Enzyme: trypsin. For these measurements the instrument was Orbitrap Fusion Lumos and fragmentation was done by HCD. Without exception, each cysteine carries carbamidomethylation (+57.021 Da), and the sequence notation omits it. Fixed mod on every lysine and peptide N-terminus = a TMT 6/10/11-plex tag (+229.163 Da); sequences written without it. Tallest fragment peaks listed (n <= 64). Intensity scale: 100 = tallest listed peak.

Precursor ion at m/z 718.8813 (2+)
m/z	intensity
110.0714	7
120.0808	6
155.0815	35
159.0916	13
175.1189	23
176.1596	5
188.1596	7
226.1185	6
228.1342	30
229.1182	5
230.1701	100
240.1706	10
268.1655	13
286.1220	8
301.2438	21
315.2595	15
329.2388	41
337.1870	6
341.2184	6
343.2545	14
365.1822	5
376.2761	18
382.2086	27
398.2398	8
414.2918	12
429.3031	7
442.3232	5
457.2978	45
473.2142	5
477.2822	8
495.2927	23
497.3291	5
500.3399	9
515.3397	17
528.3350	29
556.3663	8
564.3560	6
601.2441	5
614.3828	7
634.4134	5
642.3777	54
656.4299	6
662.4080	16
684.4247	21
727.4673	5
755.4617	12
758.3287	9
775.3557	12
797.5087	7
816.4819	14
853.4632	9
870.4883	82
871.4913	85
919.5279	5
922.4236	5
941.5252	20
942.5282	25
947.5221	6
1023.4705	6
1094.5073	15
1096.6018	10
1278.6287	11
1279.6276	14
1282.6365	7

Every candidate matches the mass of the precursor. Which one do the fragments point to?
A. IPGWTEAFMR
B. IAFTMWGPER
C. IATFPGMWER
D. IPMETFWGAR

C
b and y ion matches: 4 for A, 7 for B, 11 for C and 3 for D.

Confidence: confident, 99%
Annotation: 120.0808 [immonium F] | 159.0916 [immonium W] | 175.1189 [y1] | 230.1701 [whole tag] | 315.2595 [a1] | 343.2545 [b1] | 414.2918 [b2] | 473.2142 [y3-NH3] | 497.3291 [b3-H2O] | 515.3397 [b3] | 634.4134 [a4] | 662.4080 [b4] | 758.3287 [y6-NH3] | 775.3557 [y6] | 816.4819 [b6] | 919.5279 [a7] | 922.4236 [y7] | 947.5221 [b7] | 1023.4705 [y8] | 1094.5073 [y9]
Likely interfering peptide: VINQILTEM[+15.9949]DGMSTK, 3+, precursor 718.72. Ions: 376.2761 [y1] | 442.3232 [b2] | 556.3663 [b3] | 564.3560 [y3] | 684.4247 [b4] | 797.5087 [b5]